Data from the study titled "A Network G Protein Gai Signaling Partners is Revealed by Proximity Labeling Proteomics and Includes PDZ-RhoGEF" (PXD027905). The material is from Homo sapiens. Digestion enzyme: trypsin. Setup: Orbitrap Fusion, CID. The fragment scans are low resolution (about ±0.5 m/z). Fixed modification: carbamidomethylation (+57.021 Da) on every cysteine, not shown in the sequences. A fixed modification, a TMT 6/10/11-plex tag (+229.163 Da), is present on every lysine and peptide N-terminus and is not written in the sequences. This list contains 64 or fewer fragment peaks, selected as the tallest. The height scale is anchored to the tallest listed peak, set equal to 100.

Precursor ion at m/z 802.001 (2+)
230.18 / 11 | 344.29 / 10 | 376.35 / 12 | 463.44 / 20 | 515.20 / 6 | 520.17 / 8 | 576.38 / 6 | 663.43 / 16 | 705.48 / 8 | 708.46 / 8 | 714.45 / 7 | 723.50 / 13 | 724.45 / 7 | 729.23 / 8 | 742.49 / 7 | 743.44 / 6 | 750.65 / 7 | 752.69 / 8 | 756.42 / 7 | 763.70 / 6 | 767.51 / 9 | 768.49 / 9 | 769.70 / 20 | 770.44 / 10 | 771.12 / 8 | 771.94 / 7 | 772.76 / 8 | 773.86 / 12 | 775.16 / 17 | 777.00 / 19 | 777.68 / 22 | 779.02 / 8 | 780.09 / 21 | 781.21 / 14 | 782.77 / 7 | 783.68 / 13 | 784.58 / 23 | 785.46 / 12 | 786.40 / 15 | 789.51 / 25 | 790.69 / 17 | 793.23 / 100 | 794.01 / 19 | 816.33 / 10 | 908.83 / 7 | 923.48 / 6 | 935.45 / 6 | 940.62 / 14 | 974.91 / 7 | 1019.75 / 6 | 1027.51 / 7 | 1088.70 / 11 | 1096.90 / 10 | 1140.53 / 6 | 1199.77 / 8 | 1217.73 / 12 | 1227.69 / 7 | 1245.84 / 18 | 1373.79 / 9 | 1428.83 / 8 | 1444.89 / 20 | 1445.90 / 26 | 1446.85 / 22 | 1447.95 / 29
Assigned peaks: 376.35 (y(1)), 463.44 (y(2)), 515.20 (b(2)), 576.38 (y(3)), 663.43 (y(4)), 714.45 (b(4)), 793.23 (parent-H2O 2+), 923.48 (b(6)-NH3), 940.62 (b(6)), 1027.51 (b(7)), 1088.70 (y(8)), 1217.73 (y(9)), 1227.69 (b(9))
Sequence: REAQLLSLSK
Est. probability: 0.99
Mods: only the fixed ones
Chemical formula: C65[13C]8H129N17[15N]2O20
Monoisotopic mass: 1601.9870 Da
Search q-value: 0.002
Neutral mass: 1601.987 Da
Residues the ladder does not order: A3-Q4